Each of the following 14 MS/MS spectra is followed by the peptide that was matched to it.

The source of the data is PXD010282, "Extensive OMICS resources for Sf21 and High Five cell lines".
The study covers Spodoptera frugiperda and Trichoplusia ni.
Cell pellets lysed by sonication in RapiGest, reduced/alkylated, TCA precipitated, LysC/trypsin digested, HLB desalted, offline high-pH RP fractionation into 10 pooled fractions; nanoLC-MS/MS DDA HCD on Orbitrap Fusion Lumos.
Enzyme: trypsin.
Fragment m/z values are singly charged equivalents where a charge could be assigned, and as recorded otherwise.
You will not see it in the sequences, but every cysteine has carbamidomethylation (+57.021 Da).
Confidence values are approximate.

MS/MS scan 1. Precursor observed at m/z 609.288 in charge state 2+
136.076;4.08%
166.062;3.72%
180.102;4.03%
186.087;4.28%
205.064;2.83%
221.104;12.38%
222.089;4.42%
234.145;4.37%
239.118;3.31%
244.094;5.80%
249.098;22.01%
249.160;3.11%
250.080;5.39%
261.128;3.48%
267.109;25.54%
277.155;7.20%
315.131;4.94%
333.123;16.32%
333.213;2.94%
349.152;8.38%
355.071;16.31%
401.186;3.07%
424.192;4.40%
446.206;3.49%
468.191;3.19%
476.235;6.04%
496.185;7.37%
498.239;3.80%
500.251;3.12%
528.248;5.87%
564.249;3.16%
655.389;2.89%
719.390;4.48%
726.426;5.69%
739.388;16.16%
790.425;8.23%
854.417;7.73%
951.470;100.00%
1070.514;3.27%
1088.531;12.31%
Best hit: EHPDFNFVGR
P(correct): 90%
Peak assignments: 951.470 (y8); 267.109 (b2); 249.098 (b2-H2O); 739.388 (y6); 1088.531 (y9); 854.417 (y7); 476.235 (y8++); 1070.514 (y9-H2O)

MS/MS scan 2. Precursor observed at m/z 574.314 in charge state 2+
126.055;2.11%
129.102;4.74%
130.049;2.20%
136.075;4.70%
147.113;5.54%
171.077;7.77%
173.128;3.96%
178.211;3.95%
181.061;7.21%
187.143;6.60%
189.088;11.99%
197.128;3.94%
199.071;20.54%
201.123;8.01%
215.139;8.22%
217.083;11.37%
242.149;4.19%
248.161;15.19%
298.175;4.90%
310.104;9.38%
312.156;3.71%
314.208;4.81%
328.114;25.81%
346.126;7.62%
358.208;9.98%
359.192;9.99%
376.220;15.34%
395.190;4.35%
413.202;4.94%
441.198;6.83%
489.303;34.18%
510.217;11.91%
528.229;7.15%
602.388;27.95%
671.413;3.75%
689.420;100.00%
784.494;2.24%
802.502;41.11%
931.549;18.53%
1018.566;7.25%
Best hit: ESELSLLQTK
P(correct): 99%
Peak assignments: 689.420 (y6); 802.502 (y7); 489.303 (y4); 602.388 (y5); 328.114 (b3-H2O); 199.071 (b2-H2O); 931.549 (y8); 376.220 (y3); 248.161 (y2); 189.088 (a2); 217.083 (b2); 359.192 (y3-NH3); 358.208 (y3-H2O); 201.123 (int. LS); 346.126 (b3); 528.229 (b5-H2O); 441.198 (b4-H2O); 147.113 (y1); 314.208 (int. LSL); 129.102 (y1-H2O); 242.149 (int. LQ); 173.128 (int. LS-CO); 671.413 (y6-H2O); 784.494 (y7-H2O)

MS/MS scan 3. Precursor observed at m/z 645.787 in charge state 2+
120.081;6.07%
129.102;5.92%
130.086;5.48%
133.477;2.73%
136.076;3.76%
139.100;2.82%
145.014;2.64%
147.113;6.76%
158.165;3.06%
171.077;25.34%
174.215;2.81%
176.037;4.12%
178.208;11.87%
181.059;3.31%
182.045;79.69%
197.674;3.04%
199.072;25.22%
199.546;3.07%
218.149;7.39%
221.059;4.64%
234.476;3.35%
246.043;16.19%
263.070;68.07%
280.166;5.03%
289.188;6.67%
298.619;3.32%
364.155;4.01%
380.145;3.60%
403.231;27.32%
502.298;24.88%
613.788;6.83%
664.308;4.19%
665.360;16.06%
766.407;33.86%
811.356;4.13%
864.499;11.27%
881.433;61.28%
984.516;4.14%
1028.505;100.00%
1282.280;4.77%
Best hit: DM[Oxidation]FDTYVNAAK
P(correct): 99%
Peak assignments: 1028.505 (y9); 263.070 (b2); 881.433 (y8); 766.407 (y7); 403.231 (y4); 199.072 (b2-CH4SO); 502.298 (y5); 665.360 (y6); 218.149 (y2); 613.788 (prec-CH4SO++); 147.113 (y1); 289.188 (y3); 120.081 (F immonium); 129.102 (y1-H2O); 130.086 (y1-NH3); 136.076 (Y immonium); 380.145 (int. DTY)

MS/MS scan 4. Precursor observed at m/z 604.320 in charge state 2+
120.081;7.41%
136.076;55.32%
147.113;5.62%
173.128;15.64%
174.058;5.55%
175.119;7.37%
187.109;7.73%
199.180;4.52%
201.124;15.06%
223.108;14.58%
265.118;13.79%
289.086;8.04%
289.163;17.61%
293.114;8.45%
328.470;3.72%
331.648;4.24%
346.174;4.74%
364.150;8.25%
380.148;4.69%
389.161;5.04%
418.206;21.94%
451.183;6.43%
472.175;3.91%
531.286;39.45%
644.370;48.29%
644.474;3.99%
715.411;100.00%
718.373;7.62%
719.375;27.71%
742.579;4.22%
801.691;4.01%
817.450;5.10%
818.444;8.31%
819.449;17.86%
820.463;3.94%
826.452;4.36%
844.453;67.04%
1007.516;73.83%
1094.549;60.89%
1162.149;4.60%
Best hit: LSYEALLENR
P(correct): 99%
Peak assignments: 715.411 (y6); 1007.516 (y8); 844.453 (y7); 1094.549 (y9); 136.076 (Y immonium); 644.370 (y5); 531.286 (y4); 418.206 (y3); 289.163 (y2); 173.128 (a2); 201.124 (b2); 265.118 (int. YE-CO); 293.114 (int. YE); 364.150 (int. YEA); 175.119 (y1); 451.183 (int. SYEA); 346.174 (b3-H2O); 380.148 (int. SYE)

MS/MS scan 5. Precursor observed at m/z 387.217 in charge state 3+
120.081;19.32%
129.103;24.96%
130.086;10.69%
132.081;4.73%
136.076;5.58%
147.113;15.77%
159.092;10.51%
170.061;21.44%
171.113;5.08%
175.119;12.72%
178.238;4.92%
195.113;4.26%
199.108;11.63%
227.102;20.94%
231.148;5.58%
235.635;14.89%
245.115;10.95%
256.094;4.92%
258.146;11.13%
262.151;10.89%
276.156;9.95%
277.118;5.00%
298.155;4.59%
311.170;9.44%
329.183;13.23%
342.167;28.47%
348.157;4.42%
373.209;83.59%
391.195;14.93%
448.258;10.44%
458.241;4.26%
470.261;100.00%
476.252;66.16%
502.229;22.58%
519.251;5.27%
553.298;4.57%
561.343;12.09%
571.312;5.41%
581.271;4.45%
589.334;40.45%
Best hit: KAEFLTPPEK
P(correct): 99%
Peak assignments: 470.261 (y4); 373.209 (y3); 476.252 (b4); 589.334 (b5); 129.103 (y1-H2O); 227.102 (int. PE); 120.081 (F immonium); 147.113 (y1); 235.635 (y4++); 329.183 (b3); 561.343 (a5); 199.108 (int. TP); 258.146 (y2-H2O); 130.086 (y1-NH3); 448.258 (a4); 276.156 (y2); 311.170 (b3-H2O); 571.312 (y5); 171.113 (int. TP-CO); 277.118 (int. EF); 553.298 (y5-H2O); 348.157 (int. AEF); 195.113 (int. PP); 458.241 (b4-H2O)

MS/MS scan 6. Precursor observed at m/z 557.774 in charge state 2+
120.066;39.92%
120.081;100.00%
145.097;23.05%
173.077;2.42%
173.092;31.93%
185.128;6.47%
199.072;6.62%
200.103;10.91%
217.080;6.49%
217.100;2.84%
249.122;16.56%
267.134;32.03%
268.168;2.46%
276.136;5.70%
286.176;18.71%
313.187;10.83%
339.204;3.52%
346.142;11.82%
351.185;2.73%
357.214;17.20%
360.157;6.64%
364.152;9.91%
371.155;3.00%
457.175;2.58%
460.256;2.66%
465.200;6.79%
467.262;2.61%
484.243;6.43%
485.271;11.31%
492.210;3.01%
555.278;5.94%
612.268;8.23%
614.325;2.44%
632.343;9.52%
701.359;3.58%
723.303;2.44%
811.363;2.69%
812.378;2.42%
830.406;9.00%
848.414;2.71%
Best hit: TALAQFSEFT
P(correct): 99%
Peak assignments: 120.081 (F immonium); 120.066 (y1); 267.134 (y2); 173.092 (b2); 145.097 (a2); 286.176 (b3); 357.214 (b4); 249.122 (y2-H2O); 346.142 (int. FSE-H2O); 485.271 (b5); 200.103 (int. AQ); 313.187 (int. LAQ); 364.152 (int. FSE); 632.343 (b6); 830.406 (b8-H2O); 612.268 (y5-H2O); 465.200 (y4-H2O); 199.072 (int. SE-H2O); 217.080 (int. SE); 185.128 (int. AL); 276.136 (int. QF); 701.359 (b7-H2O); 339.204 (b4-H2O); 492.210 (int. QFSE); 848.414 (b8); 811.363 (y7-H2O); 460.256 (int. LAQF); 467.262 (b5-H2O); 268.168 (b3-H2O); 614.325 (b6-H2O)

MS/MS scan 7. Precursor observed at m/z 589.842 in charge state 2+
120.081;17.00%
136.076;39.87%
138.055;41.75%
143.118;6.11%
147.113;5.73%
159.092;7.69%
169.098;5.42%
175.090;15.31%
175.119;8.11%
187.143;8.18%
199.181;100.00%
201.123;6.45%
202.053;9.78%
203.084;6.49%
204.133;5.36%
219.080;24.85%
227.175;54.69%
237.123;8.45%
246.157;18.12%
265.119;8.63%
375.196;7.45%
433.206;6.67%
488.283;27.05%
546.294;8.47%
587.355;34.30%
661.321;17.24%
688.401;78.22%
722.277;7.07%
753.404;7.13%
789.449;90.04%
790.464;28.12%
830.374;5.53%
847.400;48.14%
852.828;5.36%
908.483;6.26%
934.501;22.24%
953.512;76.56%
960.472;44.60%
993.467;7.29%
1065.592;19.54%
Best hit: LLYTTVLEAR
P(correct): 99%
Peak assignments: 199.181 (a2); 789.449 (y7); 688.401 (y6); 227.175 (b2); 136.076 (Y immonium); 587.355 (y5); 488.283 (y4); 934.501 (y8-H2O); 1065.592 (y9); 246.157 (y2); 265.119 (int. YT); 237.123 (int. YT-CO); 175.119 (y1); 375.196 (y3); 201.123 (int. TV)

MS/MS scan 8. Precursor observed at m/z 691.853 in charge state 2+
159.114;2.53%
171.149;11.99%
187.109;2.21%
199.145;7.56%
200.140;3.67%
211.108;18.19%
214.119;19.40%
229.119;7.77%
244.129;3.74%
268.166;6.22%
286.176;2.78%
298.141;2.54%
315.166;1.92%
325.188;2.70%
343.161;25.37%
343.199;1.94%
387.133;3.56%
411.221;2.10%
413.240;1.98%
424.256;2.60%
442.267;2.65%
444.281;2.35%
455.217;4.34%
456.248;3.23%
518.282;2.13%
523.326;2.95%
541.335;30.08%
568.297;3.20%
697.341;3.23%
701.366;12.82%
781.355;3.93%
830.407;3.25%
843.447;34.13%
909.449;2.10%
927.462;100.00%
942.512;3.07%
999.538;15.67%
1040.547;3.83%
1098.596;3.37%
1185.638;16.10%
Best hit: [Acetyl]-SVNIPECPPSLK
P(correct): 99%
Peak assignments: 927.462 (y8); 541.335 (y5); 343.161 (b3); 214.119 (int. VN); 211.108 (b2-H2O); 701.366 (y6); 229.119 (b2); 1040.547 (y9); 387.133 (int. PEC); 830.407 (y7); 456.248 (b4); 523.326 (y5-H2O); 325.188 (int. NIP); 424.256 (int. VNIP); 444.281 (y4); 909.449 (y8-H2O); 315.166 (a3)

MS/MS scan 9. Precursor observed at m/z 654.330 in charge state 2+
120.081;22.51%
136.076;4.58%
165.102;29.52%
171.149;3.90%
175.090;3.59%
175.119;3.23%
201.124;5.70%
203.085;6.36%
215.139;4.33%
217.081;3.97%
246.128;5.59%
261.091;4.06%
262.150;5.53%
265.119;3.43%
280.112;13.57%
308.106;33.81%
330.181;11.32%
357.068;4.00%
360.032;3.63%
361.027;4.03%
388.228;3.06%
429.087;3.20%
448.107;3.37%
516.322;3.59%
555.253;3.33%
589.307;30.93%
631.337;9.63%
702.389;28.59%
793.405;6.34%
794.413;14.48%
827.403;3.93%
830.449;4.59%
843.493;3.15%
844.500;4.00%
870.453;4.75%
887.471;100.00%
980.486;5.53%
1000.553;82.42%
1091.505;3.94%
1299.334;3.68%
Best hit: FCLGQLSNVNR
P(correct): 99%
Peak assignments: 887.471 (y8); 1000.553 (y9); 308.106 (b2); 589.307 (y5); 702.389 (y6); 120.081 (F immonium); 280.112 (a2); 201.124 (int. LS); 830.449 (y7); 175.119 (y1); 388.228 (y3)

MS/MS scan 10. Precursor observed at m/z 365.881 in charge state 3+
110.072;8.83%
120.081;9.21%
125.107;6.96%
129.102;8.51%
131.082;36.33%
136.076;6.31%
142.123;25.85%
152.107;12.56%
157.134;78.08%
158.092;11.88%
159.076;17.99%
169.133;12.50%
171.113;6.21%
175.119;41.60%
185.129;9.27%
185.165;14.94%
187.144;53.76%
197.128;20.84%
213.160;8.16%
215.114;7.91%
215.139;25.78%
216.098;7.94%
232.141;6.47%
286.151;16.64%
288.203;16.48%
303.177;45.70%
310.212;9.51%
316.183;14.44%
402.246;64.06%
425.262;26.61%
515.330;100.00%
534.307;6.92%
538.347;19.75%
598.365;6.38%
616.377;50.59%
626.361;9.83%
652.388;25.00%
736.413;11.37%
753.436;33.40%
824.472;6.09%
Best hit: AISATNLHLR
P(correct): 99%
Peak assignments: 157.134 (a2); 175.119 (y1); 753.436 (y6); 425.262 (y3); 652.388 (y5); 538.347 (y4); 288.203 (y2); 158.092 (y1-NH3); 736.413 (y6-NH3); 185.129 (b2); 110.072 (H immonium); 824.472 (y7)

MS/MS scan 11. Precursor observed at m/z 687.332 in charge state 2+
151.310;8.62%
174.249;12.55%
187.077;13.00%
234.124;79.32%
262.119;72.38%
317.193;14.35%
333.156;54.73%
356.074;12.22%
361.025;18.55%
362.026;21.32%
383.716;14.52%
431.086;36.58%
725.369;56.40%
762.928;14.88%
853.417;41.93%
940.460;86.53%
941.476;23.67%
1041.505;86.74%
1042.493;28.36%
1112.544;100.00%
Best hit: NFATSQGGVAHER
P(correct): 90%
Peak assignments: 1112.544 (y11); 1041.505 (y10); 940.460 (y9); 234.124 (a2); 262.119 (b2); 725.369 (y7); 333.156 (b3)

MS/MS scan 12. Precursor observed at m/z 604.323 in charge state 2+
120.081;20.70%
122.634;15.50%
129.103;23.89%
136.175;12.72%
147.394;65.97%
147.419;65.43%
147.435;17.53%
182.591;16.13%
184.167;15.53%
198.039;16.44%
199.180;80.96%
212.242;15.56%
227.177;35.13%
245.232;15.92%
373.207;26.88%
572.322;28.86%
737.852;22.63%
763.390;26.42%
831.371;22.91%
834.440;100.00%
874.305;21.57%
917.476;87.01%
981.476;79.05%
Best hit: LLM[Oxidation]AFDKPEK
P(correct): 90%
Peak assignments: 834.440 (y7); 917.476 (y8-CH4SO); 199.180 (a2); 981.476 (y8); 227.177 (b2); 373.207 (y3); 129.103 (y1-H2O); 120.081 (F immonium)

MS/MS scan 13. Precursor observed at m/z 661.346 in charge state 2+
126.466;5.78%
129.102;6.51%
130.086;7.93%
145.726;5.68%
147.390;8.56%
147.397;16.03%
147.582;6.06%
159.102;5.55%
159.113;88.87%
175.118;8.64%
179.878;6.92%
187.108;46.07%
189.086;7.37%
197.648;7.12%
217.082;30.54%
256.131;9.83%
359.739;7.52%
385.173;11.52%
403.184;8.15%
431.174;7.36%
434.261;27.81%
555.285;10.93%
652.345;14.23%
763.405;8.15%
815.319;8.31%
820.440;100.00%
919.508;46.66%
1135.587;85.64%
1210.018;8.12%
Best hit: SVSEVGDTISISK
P(correct): 90%
Peak assignments: 820.440 (y8); 159.113 (a2); 1135.587 (y11); 919.508 (y9); 187.108 (b2); 217.082 (int. SE); 434.261 (y4); 652.345 (prec-H2O++); 385.173 (b4-H2O); 256.131 (b3-H2O); 403.184 (b4); 130.086 (y1-NH3); 189.086 (int. SE-CO); 129.102 (y1-H2O)

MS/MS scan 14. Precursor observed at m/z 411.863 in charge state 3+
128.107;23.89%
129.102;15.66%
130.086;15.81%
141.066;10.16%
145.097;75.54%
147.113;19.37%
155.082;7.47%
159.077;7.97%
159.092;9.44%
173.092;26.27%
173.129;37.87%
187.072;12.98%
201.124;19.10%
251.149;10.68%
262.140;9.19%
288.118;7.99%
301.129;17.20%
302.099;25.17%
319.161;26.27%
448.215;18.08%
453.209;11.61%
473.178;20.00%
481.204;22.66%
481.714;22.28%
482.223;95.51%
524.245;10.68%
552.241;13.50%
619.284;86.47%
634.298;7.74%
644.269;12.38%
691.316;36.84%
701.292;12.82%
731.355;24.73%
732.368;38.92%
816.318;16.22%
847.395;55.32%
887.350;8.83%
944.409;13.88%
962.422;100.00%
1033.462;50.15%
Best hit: VTADDLHYGDK
P(correct): 99%
Peak assignments: 962.422 (y8); 482.223 (y4); 619.284 (y5); 145.097 (int. TA-CO); 847.395 (y7); 1033.462 (y9); 732.368 (y6); 173.129 (a2); 173.092 (int. TA); 319.161 (y3); 302.099 (int. ADD); 481.204 (int. DDLH); 481.714 (y8++); 473.178 (int. HYGD); 147.113 (y1); 201.124 (b2); 301.129 (int. HY); 130.086 (y1-NH3); 129.102 (y1-H2O); 944.409 (y8-H2O); 187.072 (int. AD); 251.149 (int. LH); 262.140 (y2); 288.118 (int. TAD); 159.077 (int. AD-CO); 155.082 (int. TA-H2O)